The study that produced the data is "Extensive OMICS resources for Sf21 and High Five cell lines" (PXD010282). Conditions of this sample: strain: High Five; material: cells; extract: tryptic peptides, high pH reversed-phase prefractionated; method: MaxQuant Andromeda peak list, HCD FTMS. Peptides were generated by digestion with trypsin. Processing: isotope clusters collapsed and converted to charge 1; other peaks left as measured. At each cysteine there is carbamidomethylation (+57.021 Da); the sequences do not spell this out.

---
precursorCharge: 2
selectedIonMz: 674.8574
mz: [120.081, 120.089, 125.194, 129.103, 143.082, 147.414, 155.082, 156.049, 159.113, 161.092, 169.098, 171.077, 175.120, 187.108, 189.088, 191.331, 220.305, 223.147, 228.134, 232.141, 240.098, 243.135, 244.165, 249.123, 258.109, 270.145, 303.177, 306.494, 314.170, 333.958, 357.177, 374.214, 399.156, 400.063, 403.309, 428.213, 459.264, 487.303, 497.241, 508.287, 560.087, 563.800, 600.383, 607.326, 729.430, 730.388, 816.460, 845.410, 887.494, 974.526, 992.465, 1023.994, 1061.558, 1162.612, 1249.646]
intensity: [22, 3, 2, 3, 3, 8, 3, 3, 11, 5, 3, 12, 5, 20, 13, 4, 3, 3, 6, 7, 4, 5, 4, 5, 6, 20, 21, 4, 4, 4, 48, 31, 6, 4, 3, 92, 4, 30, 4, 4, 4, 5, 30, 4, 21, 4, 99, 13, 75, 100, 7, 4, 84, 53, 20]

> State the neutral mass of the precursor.
It comes to 1347.700 Da, via (m/z − 1.00728) × 2.

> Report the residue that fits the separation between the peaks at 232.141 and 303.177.
The distance between the peaks is 71.036, which fits the residue mass of alanine (A), 71.037.

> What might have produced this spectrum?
{"VSTSSASELLAAGR": 0.99}

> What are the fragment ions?
143.082 is int AA | 159.113 is a2 | 161.092 is int ST-CO | 169.098 is b2-H2O | 171.077 is int ST-H2O | 175.120 is y1 | 187.108 is b2 | 189.088 is int ST | 232.141 is y2 | 243.135 is int EL | 270.145 is b3-H2O | 303.177 is y3 | 357.177 is b4-H2O | 374.214 is y4 | 487.303 is y5 | 600.383 is y6 | 729.430 is y7 | 816.460 is y8 | 887.494 is y9 | 974.526 is y10 | 1061.558 is y11 | 1162.612 is y12 | 1249.646 is y13

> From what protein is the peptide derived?
Nuclear autoantigenic sperm protein (LOC113494711, A0A7E5VL75, Trichoplusia ni), residues 7 to 20.

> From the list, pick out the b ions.
b2.

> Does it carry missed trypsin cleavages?
None present.